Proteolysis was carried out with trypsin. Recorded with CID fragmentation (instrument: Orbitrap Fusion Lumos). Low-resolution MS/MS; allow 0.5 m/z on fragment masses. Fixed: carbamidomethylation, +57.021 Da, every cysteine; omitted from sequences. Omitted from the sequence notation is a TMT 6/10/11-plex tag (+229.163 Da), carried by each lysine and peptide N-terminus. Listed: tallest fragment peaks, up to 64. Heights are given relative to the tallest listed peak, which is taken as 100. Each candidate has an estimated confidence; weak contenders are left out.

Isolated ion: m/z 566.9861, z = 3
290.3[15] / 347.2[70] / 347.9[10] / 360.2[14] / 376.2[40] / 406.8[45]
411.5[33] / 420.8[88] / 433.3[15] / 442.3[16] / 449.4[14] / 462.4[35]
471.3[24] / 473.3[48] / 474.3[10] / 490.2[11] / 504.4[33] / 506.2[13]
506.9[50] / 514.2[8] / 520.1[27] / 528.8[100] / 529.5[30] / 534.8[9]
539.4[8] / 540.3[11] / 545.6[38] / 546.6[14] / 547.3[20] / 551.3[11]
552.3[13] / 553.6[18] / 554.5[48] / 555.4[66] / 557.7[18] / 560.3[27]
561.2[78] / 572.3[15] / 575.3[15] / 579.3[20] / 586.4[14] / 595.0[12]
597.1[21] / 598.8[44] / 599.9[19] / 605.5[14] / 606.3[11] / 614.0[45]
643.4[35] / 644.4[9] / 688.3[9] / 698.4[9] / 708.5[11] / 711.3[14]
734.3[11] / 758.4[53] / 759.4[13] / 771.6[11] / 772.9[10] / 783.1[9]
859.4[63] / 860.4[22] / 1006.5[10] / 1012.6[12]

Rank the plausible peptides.
- LVHNFTDAVIQGR	0.99

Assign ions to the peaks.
{"528.8": "b7²⁺", "420.8": "b5²⁺", "347.2": "b4²⁺", "859.4": "y8", "758.4": "y7", "473.3": "y4", "614.0": "b9²⁺", "643.4": "y6", "471.3": "b6²⁺", "860.4": "y8 13C", "579.3": "b3", "442.3": "b2", "290.3": "b3²⁺", "572.3": "y5", "360.2": "y3", "759.4": "y7 13C", "551.3": "a3", "734.3": "b11²⁺", "474.3": "y4 13C", "1006.5": "y9", "644.4": "y6 13C"}